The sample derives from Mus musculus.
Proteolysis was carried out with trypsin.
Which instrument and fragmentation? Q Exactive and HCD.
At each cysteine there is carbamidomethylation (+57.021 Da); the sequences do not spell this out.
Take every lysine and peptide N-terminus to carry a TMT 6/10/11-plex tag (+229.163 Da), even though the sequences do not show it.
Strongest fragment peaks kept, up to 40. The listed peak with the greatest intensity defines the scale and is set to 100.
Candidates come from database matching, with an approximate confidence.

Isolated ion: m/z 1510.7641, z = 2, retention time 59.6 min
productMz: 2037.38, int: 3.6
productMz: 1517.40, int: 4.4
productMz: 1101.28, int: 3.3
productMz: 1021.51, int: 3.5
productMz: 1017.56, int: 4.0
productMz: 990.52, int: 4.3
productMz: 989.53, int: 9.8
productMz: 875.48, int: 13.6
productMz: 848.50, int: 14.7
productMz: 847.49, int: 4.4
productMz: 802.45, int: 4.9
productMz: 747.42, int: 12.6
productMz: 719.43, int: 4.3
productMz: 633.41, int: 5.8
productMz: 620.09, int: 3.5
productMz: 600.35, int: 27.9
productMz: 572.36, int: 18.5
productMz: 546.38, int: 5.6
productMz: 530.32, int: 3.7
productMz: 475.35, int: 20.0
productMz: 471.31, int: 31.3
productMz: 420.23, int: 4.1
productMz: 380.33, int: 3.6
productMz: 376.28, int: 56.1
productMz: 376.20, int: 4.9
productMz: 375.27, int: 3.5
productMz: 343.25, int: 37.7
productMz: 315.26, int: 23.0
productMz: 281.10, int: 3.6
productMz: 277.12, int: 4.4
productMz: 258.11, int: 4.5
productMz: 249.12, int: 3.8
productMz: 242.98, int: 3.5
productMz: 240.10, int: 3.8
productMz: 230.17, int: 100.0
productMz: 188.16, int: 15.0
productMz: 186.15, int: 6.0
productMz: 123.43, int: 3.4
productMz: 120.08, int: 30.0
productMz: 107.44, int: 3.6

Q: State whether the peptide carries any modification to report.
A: No modifications to list.

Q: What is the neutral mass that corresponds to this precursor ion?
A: 3019.514 Da, the result of (m/z minus 1.00728) times 2.

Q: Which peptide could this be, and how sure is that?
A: LQEFQNFEQTFEECISQSAVK
Confidence: high
Competing matches: none in contention

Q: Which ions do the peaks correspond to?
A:
376.28  y1 +K
475.35  y2 +V
546.38  y3 +A
633.41  y4 +S
848.50  y6 +SQ
343.25  b1 +L
471.31  b2 +Q
600.35  b3 +E
747.42  b4 +F
875.48  b5 +Q
989.53  b6 +N
315.26  a1
572.36  a3
719.43  a4
847.49  a5
240.10  internal QE-H2O
249.12  internal TF
258.11  internal QE
277.12  internal EF
120.08  immonium F
230.17  whole tag

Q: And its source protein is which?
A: Mitofusin-1 (Mfn1, Q811U4), residues 314 to 334.

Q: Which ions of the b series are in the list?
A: b1, b2, b3, b4, b5 and b6.

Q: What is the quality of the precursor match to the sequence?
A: Calculation gives m/z 1510.7574, hence an error of +4.4 ppm.